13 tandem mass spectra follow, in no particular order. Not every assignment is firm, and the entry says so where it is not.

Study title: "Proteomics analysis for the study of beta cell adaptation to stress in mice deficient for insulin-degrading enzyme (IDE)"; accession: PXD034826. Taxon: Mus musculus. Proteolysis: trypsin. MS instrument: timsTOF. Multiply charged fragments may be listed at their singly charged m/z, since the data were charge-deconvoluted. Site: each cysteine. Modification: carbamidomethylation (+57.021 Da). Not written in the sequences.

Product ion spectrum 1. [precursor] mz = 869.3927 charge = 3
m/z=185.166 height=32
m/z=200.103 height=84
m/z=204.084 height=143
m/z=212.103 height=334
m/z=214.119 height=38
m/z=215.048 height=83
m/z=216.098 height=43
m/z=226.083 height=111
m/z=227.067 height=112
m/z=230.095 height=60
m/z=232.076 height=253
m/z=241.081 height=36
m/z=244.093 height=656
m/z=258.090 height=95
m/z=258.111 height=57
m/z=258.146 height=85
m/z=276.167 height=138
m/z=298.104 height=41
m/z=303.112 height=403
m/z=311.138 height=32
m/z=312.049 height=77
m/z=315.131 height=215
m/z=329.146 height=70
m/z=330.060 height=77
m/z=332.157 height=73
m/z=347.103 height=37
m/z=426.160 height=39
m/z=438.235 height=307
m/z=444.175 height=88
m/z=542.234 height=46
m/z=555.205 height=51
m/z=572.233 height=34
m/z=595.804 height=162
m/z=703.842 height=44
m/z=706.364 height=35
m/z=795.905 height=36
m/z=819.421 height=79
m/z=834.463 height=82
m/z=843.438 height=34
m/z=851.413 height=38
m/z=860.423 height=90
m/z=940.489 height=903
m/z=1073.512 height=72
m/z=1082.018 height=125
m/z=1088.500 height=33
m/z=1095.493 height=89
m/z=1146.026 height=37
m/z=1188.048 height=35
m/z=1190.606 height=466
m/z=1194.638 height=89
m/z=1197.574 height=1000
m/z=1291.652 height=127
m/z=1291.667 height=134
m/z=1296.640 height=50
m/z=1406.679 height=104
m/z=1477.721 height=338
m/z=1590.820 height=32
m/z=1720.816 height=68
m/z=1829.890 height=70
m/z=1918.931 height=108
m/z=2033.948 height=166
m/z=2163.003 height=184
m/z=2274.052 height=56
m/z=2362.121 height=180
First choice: DQAQ[Deamidated]EDAQEIADTPSGDKTSLETR - 65%; or DQAQEDAQEIADTPSGDKTSLETR selected as M+1 - 35%
The extra dalton could be deamidation or an isotope peak.
Organism: Mus musculus
Peak assignments under the best match:
m/z 200.10: internal-QA
m/z 216.10: a2
m/z 226.08: b2-H2O
m/z 227.07: b2-NH3
m/z 244.09: b2
m/z 258.11: internal-QE
m/z 276.17: y2
m/z 298.10: b3-NH3
m/z 315.13: b3
m/z 329.15: internal-QAQ[Deamidated]
m/z 426.16: b4-H2O
m/z 444.18: b4
m/z 555.21: b5-H2O
m/z 595.80: y11++
m/z 703.84: y13++
m/z 706.36: y6
m/z 795.91: y15++
m/z 834.46: y7
m/z 851.41: y16-H2O++
m/z 860.42: y16++
m/z 1073.51: y20-NH3++
m/z 1082.02: y20++
m/z 1190.61: y11
m/z 1291.65: y12
m/z 1406.68: y13
m/z 1477.72: y14
m/z 1590.82: y15
m/z 1829.89: y17-H2O
m/z 1918.93: y18
m/z 2033.95: y19
m/z 2163.00: y20
m/z 2274.05: y21-H2O

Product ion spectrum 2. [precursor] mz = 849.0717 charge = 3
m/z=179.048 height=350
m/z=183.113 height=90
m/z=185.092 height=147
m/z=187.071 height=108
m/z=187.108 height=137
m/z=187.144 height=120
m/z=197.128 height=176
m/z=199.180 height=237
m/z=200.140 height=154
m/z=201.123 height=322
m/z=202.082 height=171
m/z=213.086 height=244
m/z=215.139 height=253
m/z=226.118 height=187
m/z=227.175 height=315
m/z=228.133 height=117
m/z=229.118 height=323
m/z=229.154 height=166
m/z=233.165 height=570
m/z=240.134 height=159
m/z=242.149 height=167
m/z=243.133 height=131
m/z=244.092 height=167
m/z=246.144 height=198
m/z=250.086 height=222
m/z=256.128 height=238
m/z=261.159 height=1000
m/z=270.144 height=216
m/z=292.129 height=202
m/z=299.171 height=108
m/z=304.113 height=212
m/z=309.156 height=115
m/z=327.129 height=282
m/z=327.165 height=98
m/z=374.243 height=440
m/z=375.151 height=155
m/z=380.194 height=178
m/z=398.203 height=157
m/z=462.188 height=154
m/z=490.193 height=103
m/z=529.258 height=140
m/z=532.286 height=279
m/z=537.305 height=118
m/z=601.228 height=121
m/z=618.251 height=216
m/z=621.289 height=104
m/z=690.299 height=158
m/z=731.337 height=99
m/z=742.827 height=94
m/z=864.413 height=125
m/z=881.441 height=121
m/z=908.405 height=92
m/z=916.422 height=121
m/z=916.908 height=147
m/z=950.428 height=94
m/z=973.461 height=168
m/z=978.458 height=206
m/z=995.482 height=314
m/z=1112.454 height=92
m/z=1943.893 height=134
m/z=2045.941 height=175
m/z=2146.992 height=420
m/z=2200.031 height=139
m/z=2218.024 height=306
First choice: FLLYTNENPDNYQLITSDASNI - 90%
Precursor mass error: -3.4 ppm | Bond coverage: 6 of 21
Peak assignments:
m/z 228.13: y2-H2O
m/z 229.12: y2-NH3
m/z 233.17: a2
m/z 246.14: y2
m/z 261.16: b2
m/z 304.11: internal-TSD
m/z 327.13: internal-NPD
m/z 374.24: b3
m/z 375.15: internal-TSDA
m/z 490.19: internal-PDNY
m/z 537.31: b4
m/z 618.25: internal-PDNYQ
m/z 731.34: internal-PDNYQL
m/z 864.41: b7-NH3
m/z 881.44: b7
m/z 978.46: b8-NH3
m/z 995.48: b8

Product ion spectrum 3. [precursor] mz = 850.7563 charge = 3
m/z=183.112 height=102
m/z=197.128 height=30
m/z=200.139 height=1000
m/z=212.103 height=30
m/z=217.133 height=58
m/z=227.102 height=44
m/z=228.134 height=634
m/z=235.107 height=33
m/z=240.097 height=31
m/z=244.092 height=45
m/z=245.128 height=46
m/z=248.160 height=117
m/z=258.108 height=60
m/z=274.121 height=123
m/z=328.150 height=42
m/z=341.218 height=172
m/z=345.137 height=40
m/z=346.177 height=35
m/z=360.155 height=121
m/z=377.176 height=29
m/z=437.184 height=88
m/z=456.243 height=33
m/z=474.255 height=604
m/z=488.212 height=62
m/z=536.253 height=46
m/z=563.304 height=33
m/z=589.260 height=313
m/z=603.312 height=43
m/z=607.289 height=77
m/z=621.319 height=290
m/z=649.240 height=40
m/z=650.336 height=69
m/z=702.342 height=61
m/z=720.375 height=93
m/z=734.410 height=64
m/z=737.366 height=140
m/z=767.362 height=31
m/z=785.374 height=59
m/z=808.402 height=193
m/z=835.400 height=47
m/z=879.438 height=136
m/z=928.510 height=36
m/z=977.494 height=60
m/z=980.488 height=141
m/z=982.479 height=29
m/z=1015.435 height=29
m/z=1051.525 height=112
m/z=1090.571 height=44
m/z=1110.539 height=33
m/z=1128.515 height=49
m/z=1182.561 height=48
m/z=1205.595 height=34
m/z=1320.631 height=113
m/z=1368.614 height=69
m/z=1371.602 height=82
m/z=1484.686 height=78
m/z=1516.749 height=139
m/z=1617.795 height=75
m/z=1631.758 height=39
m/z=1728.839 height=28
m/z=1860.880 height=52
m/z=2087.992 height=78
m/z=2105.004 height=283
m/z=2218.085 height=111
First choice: no peptide assigned

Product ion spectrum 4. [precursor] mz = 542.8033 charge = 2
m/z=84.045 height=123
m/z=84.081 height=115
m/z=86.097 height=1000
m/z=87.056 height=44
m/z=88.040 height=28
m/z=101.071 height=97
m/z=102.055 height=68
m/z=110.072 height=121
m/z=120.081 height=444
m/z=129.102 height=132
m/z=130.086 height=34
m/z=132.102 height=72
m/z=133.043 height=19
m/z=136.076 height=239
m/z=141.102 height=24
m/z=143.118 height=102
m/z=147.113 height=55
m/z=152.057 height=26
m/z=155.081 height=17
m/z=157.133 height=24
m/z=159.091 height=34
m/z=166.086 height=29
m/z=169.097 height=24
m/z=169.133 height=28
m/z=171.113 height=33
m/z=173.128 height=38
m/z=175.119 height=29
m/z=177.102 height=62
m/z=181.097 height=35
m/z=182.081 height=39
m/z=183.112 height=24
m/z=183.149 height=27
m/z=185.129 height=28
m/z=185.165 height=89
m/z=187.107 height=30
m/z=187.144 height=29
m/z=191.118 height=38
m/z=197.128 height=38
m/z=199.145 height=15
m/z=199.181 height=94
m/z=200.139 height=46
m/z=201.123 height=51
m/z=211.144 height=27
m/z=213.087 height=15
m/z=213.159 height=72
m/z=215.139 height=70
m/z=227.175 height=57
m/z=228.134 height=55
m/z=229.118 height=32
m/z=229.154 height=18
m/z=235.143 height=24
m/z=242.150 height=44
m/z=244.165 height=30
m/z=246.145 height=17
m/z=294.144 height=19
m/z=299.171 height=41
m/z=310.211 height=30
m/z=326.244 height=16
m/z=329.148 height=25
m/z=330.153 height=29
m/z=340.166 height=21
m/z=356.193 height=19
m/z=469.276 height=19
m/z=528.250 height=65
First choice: LLQNIQENI - 45%
Peak assignments:
m/z 84.05: Imm-E-H2O
m/z 86.10: Imm-L/I
m/z 87.06: Imm-N
m/z 101.07: Imm-Q
m/z 102.06: Imm-E
m/z 132.10: y1
m/z 199.18: a2
m/z 227.18: b2
m/z 228.13: y2-H2O
m/z 229.12: y2-NH3
m/z 246.15: y2
m/z 356.19: internal-LQN
m/z 469.28: b4

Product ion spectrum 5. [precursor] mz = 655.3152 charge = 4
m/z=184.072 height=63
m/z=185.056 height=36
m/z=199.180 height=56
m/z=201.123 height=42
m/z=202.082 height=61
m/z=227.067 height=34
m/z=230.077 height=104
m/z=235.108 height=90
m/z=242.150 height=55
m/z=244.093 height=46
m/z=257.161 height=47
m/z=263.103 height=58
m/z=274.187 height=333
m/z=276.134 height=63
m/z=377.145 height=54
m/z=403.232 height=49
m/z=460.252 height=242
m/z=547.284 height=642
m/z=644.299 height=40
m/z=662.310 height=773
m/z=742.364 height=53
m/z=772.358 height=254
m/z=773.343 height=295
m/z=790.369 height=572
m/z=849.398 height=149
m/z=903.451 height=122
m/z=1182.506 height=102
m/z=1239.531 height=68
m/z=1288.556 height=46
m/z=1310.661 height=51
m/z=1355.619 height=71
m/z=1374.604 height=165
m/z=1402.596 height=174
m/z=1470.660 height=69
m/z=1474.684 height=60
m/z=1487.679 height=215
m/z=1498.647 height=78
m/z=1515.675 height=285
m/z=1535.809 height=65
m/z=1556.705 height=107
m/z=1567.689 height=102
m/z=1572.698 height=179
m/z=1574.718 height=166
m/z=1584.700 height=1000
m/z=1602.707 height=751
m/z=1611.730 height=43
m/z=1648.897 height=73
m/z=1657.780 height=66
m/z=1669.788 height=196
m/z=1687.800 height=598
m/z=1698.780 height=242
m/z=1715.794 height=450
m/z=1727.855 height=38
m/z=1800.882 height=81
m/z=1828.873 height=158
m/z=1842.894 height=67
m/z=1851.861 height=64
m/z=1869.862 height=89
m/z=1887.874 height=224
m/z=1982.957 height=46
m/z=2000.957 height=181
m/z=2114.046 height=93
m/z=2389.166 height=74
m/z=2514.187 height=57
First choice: NDFQLIGIQDGYLSLLQDSGEVR with a calcium ion in place of two protons (+37.947 Da) (unlocalised) - 90%
Organism: Mus musculus
Peak assignments:
m/z 201.12: internal-LS
m/z 202.08: a2
m/z 230.08: b2
m/z 235.11: internal-DF-CO
m/z 242.15: internal-QL
m/z 244.09: internal-QD
m/z 257.16: y2-NH3
m/z 263.10: internal-DF
m/z 274.19: y2
m/z 276.13: internal-FQ
m/z 377.15: b3
m/z 403.23: y3
m/z 460.25: y4
m/z 547.28: y5
m/z 644.30: y6-H2O
m/z 662.31: y6
m/z 772.36: y7-H2O
m/z 773.34: y7-NH3
m/z 790.37: y7
m/z 903.45: y8
m/z 1182.51: b10
m/z 1239.53: b11
m/z 1374.60: a12
m/z 1402.60: b12
m/z 1487.68: a13
m/z 1498.65: b13-NH3
m/z 1515.68: b13
m/z 1572.70: y14-NH3
m/z 1574.72: a14
m/z 1584.70: b14-H2O
m/z 1602.71: b14
m/z 1687.80: a15
m/z 1698.78: b15-NH3
m/z 1715.79: b15
m/z 1800.88: a16
m/z 1828.87: b16
m/z 1869.86: y17-H2O
m/z 1887.87: y17
m/z 1982.96: y18-H2O
m/z 2000.96: y18
m/z 2114.05: y19
m/z 2389.17: y21

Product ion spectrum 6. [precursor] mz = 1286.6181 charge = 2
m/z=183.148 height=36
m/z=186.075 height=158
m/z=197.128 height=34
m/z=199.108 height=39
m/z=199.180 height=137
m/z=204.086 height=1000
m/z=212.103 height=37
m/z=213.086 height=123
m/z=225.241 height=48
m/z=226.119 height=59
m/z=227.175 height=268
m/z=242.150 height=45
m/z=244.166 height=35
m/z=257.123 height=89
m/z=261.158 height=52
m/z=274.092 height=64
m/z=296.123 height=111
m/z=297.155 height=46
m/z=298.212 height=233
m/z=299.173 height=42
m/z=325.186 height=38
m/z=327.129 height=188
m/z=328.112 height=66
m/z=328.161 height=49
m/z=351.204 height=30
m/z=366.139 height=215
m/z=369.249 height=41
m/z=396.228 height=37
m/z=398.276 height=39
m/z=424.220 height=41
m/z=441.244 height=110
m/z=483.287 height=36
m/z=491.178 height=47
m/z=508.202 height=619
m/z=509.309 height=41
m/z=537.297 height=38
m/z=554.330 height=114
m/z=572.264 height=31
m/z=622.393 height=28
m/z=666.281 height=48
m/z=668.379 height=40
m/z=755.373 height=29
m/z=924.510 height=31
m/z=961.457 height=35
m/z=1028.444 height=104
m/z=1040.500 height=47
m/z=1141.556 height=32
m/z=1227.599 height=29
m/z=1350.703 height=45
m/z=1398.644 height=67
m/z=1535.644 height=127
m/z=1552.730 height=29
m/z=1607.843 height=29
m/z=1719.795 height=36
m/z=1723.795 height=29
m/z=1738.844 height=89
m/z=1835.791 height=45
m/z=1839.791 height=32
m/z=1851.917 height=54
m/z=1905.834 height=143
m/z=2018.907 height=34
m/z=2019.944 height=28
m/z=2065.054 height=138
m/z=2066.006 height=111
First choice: LLAAGQLADALSQFHAAVDGDPDNY - 90%
Precursor mass error: -1.0 ppm | Bond coverage: 10 of 24 | Organism: Mus musculus
Peak assignments:
m/z 199.18: a2
m/z 227.18: b2
m/z 242.15: internal-AAV
m/z 257.12: internal-AGQ
m/z 296.12: y2
m/z 298.21: b3
m/z 299.17: internal-GQL
m/z 327.13: internal-PDN
m/z 328.11: internal-DPD
m/z 328.16: internal-AAGQ
m/z 369.25: b4
m/z 491.18: y4-NH3
m/z 508.20: y4
m/z 537.30: b6-NH3
m/z 554.33: b6
m/z 924.51: b10
m/z 1535.64: y14
m/z 1607.84: b16
m/z 1905.83: y18
m/z 2018.91: y19
m/z 2065.05: b21

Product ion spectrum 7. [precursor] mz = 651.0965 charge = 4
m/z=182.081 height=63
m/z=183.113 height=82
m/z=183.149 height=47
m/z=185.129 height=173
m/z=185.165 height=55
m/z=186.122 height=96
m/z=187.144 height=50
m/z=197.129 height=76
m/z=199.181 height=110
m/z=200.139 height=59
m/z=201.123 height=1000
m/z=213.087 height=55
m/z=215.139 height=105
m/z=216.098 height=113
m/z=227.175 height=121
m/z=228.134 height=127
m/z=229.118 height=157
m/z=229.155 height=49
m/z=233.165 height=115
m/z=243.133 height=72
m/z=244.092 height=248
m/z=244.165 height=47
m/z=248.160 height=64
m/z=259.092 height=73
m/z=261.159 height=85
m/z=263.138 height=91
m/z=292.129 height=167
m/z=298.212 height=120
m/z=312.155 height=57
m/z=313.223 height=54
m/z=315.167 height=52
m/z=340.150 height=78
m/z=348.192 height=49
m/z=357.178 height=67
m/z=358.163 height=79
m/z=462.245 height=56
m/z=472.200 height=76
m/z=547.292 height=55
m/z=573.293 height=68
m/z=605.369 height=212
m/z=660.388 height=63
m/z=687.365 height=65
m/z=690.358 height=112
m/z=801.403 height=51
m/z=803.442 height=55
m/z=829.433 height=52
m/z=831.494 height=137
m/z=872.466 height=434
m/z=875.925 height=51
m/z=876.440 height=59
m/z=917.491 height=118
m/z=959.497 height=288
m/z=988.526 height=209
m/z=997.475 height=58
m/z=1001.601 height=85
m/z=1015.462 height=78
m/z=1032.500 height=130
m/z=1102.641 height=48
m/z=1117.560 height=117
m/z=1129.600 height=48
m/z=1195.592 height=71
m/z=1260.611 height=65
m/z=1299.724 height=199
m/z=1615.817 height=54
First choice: no peptide assigned

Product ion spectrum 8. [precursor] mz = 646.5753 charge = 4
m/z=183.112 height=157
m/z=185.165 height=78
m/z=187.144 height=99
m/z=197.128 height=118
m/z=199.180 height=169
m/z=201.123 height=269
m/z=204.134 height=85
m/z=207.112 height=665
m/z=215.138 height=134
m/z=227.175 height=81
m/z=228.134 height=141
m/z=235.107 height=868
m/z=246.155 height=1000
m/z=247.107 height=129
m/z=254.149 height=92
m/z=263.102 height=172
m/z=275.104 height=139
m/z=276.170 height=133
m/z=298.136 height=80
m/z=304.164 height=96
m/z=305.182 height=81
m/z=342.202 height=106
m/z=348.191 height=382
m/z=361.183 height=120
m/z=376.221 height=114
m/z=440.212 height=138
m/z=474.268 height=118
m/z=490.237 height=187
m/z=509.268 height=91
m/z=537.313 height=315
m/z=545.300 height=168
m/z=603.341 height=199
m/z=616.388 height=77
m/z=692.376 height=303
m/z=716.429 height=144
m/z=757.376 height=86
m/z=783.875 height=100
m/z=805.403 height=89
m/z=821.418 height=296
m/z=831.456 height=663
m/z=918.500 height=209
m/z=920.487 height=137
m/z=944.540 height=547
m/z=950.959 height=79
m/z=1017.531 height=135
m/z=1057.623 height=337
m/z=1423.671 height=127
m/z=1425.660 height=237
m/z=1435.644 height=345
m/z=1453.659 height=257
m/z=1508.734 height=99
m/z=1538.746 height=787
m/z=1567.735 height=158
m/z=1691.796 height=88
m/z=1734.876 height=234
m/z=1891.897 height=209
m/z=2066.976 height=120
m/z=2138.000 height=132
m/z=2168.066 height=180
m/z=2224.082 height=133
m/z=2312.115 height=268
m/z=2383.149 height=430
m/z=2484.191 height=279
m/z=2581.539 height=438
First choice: unidentified

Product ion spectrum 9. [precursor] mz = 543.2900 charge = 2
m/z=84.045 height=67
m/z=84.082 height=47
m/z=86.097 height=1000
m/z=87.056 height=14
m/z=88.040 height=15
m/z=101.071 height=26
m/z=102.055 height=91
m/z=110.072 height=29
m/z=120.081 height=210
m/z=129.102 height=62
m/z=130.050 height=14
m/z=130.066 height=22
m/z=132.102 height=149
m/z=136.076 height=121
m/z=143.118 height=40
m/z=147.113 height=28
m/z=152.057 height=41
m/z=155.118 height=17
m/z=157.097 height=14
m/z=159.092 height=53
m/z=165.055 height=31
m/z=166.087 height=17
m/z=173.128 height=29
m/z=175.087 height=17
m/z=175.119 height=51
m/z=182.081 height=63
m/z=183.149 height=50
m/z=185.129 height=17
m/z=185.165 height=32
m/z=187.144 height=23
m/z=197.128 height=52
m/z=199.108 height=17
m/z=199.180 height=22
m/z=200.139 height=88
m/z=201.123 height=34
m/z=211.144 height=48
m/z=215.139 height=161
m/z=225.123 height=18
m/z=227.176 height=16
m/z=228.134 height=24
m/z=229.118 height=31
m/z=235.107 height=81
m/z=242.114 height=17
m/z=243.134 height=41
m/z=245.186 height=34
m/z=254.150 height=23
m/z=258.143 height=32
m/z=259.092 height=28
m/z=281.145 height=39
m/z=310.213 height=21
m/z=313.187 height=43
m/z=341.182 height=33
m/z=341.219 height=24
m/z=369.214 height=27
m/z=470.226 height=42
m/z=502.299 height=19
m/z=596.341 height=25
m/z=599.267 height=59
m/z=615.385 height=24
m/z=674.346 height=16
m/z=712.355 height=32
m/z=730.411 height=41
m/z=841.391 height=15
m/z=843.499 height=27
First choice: ELPSGVEELL - 45%
Peak assignments:
m/z 84.05: Imm-E-H2O
m/z 86.10: Imm-L/I
m/z 102.06: a1
m/z 129.10: internal-GV-CO
m/z 132.10: y1
m/z 157.10: internal-GV
m/z 183.15: internal-LP-CO
m/z 201.12: internal-VE-CO
m/z 211.14: internal-LP
m/z 215.14: a2
m/z 225.12: b2-H2O
m/z 227.18: y2-H2O
m/z 229.12: internal-VE
m/z 242.11: internal-PSG
m/z 243.13: b2
m/z 245.19: y2
m/z 259.09: internal-EE
m/z 341.18: internal-PSGV
m/z 470.23: internal-PSGVE
m/z 599.27: internal-PSGVEE
m/z 712.36: b7
m/z 841.39: b8

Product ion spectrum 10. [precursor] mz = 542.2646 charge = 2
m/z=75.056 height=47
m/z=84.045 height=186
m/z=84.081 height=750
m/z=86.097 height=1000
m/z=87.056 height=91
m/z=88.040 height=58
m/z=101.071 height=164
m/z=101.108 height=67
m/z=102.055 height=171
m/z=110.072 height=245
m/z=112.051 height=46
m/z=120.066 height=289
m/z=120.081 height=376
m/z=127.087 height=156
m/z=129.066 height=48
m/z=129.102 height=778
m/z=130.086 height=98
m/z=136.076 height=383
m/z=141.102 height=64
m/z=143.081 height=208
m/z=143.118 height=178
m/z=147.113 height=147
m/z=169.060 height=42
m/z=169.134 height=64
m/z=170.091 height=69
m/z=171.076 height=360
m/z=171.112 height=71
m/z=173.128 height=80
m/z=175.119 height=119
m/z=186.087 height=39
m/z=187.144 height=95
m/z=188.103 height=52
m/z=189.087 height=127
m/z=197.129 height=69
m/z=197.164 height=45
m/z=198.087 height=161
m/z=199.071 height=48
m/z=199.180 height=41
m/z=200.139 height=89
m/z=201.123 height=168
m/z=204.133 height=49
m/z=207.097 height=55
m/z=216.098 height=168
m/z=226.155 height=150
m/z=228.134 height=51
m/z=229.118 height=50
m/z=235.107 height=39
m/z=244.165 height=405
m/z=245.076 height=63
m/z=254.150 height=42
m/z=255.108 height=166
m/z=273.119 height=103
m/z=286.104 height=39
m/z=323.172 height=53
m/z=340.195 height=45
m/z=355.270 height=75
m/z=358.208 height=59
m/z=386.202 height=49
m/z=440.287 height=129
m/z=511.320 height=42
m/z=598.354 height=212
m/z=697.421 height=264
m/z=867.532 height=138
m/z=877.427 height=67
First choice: KLIDEYDST - 35%
Peak assignments:
m/z 84.05: Imm-E-H2O
m/z 84.08: Imm-K-NH3
m/z 86.10: Imm-L/I
m/z 88.04: Imm-D
m/z 101.11: a1
m/z 102.06: y1-H2O
m/z 120.07: y1
m/z 136.08: Imm-Y
m/z 189.09: y2-H2O
m/z 207.10: y2
m/z 355.27: b3
m/z 877.43: b7

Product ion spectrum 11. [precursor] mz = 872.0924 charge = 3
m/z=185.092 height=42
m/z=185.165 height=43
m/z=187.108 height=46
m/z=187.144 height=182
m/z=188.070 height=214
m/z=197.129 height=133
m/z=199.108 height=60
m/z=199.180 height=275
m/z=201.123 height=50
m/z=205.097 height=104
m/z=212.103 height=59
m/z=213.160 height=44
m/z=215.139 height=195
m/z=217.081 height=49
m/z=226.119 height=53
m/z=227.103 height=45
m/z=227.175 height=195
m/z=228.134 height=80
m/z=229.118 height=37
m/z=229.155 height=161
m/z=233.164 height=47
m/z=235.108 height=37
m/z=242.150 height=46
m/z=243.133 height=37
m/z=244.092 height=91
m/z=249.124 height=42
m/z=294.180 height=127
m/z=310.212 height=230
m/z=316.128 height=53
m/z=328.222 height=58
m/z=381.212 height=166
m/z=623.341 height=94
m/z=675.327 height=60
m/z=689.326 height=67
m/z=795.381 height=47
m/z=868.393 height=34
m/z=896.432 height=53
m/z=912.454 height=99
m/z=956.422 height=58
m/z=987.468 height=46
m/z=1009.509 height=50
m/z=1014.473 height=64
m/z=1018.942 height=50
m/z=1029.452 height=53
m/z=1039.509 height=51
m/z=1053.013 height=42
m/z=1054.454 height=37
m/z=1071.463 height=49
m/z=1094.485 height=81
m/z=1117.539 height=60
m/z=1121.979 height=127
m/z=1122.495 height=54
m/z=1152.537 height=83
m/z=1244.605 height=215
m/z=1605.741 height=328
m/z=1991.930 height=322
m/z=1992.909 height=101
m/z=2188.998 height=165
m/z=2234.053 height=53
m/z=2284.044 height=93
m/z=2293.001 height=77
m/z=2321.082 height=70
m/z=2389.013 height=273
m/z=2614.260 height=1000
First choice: LTLVCSTAPGPLELDLTGDLESFK with a calcium ion in place of two protons (+37.947 Da); the site is not settled - 40%
Peak assignments:
m/z 187.14: a2
m/z 197.13: b2-H2O
m/z 215.14: b2
m/z 226.12: internal-APG
m/z 294.18: y2
m/z 310.21: b3-H2O
m/z 328.22: b3
m/z 381.21: y3
m/z 623.34: y5
m/z 795.38: y7
m/z 896.43: y8
m/z 1009.51: y9
m/z 1014.47: y19++
m/z 1094.49: y20++
m/z 1605.74: b15
m/z 1991.93: b19
m/z 2234.05: b21
m/z 2321.08: b22
m/z 2614.26: precursor

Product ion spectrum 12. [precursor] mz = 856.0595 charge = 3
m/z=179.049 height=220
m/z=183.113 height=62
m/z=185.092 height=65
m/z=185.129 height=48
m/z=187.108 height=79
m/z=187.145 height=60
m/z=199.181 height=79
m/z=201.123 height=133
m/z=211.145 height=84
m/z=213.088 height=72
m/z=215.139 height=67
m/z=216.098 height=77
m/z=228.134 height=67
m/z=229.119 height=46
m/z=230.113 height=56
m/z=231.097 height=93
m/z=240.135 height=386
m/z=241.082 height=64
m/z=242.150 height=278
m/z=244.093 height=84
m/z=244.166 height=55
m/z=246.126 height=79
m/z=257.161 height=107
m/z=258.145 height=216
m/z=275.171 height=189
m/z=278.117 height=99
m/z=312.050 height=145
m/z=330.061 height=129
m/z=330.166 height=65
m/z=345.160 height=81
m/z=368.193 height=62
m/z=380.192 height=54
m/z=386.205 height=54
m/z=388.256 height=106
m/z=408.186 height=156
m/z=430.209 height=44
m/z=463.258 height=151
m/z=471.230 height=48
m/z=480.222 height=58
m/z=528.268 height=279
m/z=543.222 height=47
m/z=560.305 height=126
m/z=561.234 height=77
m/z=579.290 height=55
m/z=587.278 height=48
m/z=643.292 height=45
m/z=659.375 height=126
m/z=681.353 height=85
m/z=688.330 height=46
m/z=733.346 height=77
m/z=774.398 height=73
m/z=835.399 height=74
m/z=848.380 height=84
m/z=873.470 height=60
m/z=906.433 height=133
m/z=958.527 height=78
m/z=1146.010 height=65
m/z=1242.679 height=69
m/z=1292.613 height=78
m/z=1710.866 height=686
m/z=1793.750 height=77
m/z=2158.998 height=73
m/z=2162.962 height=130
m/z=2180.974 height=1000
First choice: GSLQPGTSHVNEFDSDVDVGDLQK plus a sodium ion in place of a proton (+21.982 Da), site not determined - 40%
Peak assignments:
m/z 240.14: b3-H2O
m/z 257.16: y2-H2O
m/z 258.15: b3
m/z 275.17: y2
m/z 368.19: b4-H2O
m/z 386.21: b4
m/z 388.26: y3
m/z 480.22: internal-PGTSH
m/z 560.31: y5
m/z 579.29: internal-PGTSHV
m/z 659.38: y6
m/z 774.40: y7
m/z 873.47: y8
m/z 1146.01: y21-H2O++
m/z 2162.96: y20-H2O
m/z 2180.97: y20

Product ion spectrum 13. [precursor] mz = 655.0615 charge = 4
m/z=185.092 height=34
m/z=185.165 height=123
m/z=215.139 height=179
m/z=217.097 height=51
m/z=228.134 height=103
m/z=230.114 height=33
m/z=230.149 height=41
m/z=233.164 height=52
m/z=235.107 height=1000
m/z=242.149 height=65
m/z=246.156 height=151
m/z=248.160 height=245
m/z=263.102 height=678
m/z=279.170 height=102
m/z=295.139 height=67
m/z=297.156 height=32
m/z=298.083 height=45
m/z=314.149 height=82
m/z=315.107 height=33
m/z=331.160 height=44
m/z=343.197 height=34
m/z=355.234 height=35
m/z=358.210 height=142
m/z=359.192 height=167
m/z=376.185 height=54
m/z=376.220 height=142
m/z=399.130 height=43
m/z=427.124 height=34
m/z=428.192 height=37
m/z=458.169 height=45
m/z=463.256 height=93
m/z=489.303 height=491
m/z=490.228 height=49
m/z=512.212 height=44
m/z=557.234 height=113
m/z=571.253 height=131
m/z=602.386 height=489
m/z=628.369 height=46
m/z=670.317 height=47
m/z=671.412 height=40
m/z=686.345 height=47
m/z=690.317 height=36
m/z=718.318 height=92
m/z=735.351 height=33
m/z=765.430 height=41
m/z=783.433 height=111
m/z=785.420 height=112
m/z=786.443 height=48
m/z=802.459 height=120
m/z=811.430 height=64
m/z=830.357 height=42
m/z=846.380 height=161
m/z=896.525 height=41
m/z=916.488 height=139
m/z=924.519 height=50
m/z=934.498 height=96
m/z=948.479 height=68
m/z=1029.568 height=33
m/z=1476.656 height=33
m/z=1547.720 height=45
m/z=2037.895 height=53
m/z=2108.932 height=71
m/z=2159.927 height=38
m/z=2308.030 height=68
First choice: unassigned